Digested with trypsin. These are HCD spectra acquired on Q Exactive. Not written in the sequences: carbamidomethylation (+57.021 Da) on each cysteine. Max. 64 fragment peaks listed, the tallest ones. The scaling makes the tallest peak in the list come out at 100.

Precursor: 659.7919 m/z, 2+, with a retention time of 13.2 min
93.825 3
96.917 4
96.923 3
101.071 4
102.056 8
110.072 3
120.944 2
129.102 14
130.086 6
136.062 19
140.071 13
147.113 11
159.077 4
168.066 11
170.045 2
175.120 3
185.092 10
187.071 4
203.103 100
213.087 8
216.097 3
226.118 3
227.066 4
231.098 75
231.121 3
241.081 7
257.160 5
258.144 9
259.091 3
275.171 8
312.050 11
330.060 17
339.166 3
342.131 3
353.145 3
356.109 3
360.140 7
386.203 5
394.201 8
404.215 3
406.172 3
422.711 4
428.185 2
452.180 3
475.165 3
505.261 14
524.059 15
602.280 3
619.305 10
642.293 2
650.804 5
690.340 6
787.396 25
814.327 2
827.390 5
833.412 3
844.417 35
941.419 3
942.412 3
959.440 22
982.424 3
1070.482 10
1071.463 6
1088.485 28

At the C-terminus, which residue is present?
The residue is lysine (K).

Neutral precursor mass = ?
Multiplying (m/z − 1.00728) by 2 gives a neutral mass of 1317.569 Da.

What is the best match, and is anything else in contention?
TEEDGPANTEQK
Confidence: 0.99
Close rivals: none found

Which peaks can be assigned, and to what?
- 147.113: y1+
- 275.171: y2+
- 404.215: y3+
- 505.261: y4+
- 619.305: y5+
- 690.340: y6+
- 787.396: y7+
- 394.201: y7++
- 844.417: y8+
- 422.711: y8++
- 959.440: y9+
- 1088.485: y10+
- 231.098: b2+
- 360.140: b3+
- 475.165: b4+
- 814.327: b8+
- 129.102: y1-H2O+
- 130.086: y1-NH3+
- 257.160: y2-H2O+
- 258.144: y2-NH3+
- 386.203: y3-H2O+
- 602.280: y5-NH3+
- 827.390: y8-NH3+
- 942.412: y9-NH3+
- 1070.482: y10-H2O+
- 1071.463: y10-NH3+
- 213.087: b2-H2O+
- 342.131: b3-H2O+
- 203.103: a2+
- 216.097: int(NT)
- 226.118: int(GPA)
- 241.081: int(EE-H2O)
- 259.091: int(EE)
- 101.071: Q immonium
- 102.056: E immonium

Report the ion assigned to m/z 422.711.
The ion y8++ gives the peak at m/z 422.711; it corresponds to the last 8 residues (GPANTEQK), charge 2+.

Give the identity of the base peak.
The annotation at m/z 203.103 is a2+, which stands for the first 2 residues (TE), charge 1+, minus CO.

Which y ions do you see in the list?
y1, y2, y3, y4, y5, y6, y7, y8, y9 and y10.

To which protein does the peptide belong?
Zinc finger and SCAN domain-containing protein 18 (ZSCAN18, Q8TBC5), residues 204 to 215.